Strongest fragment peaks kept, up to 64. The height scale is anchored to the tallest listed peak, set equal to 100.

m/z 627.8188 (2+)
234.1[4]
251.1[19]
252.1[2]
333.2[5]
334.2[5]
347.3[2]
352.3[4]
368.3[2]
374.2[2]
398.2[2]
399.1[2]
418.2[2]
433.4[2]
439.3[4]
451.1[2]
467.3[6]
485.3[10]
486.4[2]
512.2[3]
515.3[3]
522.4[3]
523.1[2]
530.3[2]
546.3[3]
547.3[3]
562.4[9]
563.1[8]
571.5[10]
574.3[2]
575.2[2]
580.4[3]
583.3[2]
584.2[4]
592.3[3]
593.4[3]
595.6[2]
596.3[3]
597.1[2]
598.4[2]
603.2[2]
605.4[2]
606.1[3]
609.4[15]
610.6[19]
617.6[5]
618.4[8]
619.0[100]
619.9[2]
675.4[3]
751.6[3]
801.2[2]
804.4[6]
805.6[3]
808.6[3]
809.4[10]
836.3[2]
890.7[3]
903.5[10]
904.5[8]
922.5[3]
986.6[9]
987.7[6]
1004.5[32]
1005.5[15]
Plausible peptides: {"IHTVELNDGEK": "almost certain, 99%"}
PTMs: none; Cleavages seen: 6 of 10; From protein: Malate dehydrogenase (mdh, Q6ZZC6); Position in protein: 285-295; Species: Myxococcus xanthus
Fragment annotation: y3 at 333.2, y7 at 804.4, y8 at 903.5, y9 at 1004.5, y10²⁺ at 571.5, b2 at 251.1, b3 at 352.3, b5 at 580.4, b8 at 922.5, y9-H2O at 986.6, y5 or b5-H2O at 562.4, prec-H2O²⁺ at 619.0, y7 M+1 at 805.6, y9-H2O M+1 at 987.7, y9 M+1 at 1005.5

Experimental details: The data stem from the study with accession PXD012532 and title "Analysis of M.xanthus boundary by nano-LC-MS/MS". The origin of the sample is Myxococcus xanthus DK 1622. Conditions of this sample: strain: DK1622; material: colony cells from interaction zone; medium: CTT agar (1.5%); pairing: wild type with wild type (non-boundary); genotype: wild type. Digestion of the proteins employed trypsin. How were the spectra acquired? On LTQ Orbitrap Velos, using CID. MS2 resolution: low (0.5 m/z tolerance).